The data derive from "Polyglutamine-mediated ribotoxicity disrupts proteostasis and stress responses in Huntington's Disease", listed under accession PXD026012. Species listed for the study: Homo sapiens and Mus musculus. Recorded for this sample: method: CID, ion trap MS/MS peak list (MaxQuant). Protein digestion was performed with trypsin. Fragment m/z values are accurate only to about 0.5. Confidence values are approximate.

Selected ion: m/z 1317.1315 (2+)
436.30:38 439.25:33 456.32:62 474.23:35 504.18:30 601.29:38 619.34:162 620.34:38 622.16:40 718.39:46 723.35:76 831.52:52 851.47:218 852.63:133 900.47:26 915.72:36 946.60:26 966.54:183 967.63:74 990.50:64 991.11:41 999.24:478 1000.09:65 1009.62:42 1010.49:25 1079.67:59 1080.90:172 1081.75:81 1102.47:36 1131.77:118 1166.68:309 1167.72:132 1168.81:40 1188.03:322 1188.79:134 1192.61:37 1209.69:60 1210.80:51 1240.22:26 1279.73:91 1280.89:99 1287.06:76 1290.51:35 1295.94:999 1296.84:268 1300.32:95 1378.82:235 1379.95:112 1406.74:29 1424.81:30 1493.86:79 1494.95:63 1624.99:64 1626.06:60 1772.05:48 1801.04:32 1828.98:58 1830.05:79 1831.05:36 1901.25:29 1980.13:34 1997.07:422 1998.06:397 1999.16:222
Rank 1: unidentified
Observed mass: 2632.248 Da